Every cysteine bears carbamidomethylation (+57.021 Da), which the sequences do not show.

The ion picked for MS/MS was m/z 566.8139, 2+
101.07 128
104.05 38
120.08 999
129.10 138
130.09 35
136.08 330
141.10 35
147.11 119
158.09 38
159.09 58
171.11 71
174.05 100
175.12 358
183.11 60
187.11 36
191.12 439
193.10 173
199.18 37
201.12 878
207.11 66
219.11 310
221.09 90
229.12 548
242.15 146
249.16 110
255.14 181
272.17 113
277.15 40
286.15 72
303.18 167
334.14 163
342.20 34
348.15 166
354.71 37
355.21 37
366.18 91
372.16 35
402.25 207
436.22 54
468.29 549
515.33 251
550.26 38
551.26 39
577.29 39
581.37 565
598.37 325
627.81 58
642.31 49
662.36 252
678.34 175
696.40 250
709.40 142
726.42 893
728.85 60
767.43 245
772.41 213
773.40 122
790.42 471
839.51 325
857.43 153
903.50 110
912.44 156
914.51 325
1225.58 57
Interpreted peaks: 101.07 [immonium Q], 104.05 [immonium M], 158.09 [y1-NH3], 175.12 [y1], 201.12 [a2], 229.12 [b2], 286.15 [y2-NH3], 303.18 [y2], 342.20 [b3], 402.25 [y3], 515.33 [y4], 598.37 [y5-CH4SO], 662.36 [y5], 726.42 [y6-CH4SO], 773.40 [y6-NH3], 790.42 [y6], 839.51 [y7-CH4SO], 903.50 [y7]
Proposed peptides: {"DLIQM[Oxidation]LVQR picked at isotope +1": "fairly confident", "TQIQRYAPR": "doubtful"}
Formula: C48H86N14O15S
Intensity explained: 41%
Bond coverage: 7 of 8
Observed mass: 1131.613 Da (M+1 peak)

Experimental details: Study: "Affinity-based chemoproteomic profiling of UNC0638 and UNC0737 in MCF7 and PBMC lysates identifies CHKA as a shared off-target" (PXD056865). The material is from Homo sapiens. Recorded for this sample: strain: peripheral blood mononuclear cells; material: whole cell lysate; extract: affinity pull-down on immobilised UNC0965 (biotinylated UNC0638). Enzymatic digestion was performed using trypsin. Instrument used: Q Exactive. These are deconvoluted peaks, so an ion of higher charge, the precursor included, can appear at its 1+ m/z.